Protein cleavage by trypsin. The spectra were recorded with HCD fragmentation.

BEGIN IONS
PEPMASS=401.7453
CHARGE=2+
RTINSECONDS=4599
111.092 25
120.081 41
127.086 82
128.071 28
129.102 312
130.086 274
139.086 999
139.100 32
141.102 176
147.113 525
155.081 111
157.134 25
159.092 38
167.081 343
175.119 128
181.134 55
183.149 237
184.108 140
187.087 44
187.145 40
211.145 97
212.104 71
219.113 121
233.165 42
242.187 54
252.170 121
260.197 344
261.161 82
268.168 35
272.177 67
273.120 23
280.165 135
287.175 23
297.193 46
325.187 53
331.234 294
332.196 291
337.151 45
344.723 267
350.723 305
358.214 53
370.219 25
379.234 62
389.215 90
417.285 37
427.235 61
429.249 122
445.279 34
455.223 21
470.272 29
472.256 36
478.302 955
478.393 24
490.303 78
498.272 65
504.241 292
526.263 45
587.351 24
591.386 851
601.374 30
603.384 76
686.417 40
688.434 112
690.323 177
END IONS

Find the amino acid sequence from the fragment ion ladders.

The 2+ precursor at m/z 401.7453 corresponds to a neutral mass of 801.476 Da.

y ladder from the C-terminus, baseline water + proton = 19.018:
y1 147.113: +128.095 = K
y2 260.197: +113.084 = L/I
y3 331.234: +71.037 = A
y4 478.302: +147.068 = F
y5 591.386: +113.084 = L/I
y6 688.434: +97.048 = P
Delta (MH+ - last y): 114.05 = G with the terminal +57.02

For the b series, read from the N-terminus and start from a proton (1.007):
b2 212.104: +211.097 = a gap consistent with N + P
b3 325.187: +113.083 = L/I
b4 472.256: +147.069 = F
Delta mass, final b ion to full peptide (MH+ minus water): 312.22 = tentatively R + R

Peptide matched to the spectrum: [+57.0215]-GPIFALK, computed mass 801.475 Da. Note that the steps do not separate L from I.

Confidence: 0.85
Marked peaks: Imm-F at 120.081, y1-H2O+ at 129.102, y1-NH3+ at 130.086, y1+ at 147.113, int(PI-CO) at 183.149, a2+ at 184.108, int(PI) at 211.145, b2+ at 212.104, int(FA) at 219.113, int(IF-CO) at 233.165, y2-H2O+ at 242.187, y2+ at 260.197, int(IF) at 261.161, a3+ at 297.193, b3+ at 325.187, y3+ at 331.234, int(IFA) at 332.196, y6++ at 344.723, int(PIF) at 358.214, int(PIFA) at 429.249, int(IFAL) at 445.279, b4+ at 472.256, y4+ at 478.302, y5+ at 591.386, y6+ at 688.434